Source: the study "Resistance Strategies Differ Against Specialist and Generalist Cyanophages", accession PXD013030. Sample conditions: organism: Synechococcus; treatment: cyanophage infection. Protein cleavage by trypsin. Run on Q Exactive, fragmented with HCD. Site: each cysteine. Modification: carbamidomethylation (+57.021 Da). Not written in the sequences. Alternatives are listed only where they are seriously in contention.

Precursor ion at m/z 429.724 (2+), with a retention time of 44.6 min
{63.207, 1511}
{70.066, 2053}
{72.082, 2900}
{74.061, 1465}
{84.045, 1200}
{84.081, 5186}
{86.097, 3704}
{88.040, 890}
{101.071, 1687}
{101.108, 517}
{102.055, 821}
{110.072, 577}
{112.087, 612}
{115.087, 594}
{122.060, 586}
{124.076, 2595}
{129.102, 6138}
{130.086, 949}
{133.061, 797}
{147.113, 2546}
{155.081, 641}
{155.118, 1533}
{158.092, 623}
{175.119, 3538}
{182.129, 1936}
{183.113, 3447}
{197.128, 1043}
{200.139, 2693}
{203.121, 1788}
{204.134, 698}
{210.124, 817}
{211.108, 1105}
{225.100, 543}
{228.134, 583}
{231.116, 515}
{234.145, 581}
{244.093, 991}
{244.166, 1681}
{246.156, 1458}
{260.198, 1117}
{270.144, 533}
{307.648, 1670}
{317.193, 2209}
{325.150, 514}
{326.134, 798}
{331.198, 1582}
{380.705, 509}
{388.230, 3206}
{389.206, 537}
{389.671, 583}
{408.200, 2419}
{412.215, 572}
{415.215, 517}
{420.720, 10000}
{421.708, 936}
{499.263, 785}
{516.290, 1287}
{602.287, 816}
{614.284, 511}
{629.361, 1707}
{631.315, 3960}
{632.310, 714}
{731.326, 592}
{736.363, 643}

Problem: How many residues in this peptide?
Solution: Residues: 8.

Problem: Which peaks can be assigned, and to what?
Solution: 420.72 p-H2O++, 631.32 y6, 175.12 y1, 388.23 y4, 72.08 immonium V, 200.14 a2, 317.19 y3, 101.07 a1, 307.65 y6-NH3++, 246.16 y2, 516.29 y5, 84.05 immonium Q-NH3, 211.11 b2-NH3, 88.04 immonium D, 210.12 b2-H2O, 326.13 b3-NH3, 499.26 y5-NH3, 158.09 y1-NH3, 112.09 immonium R-NH3, 228.13 b2, 325.15 b3-H2O, 614.28 y6-NH3

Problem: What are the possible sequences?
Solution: QVDQAAAR - 0.99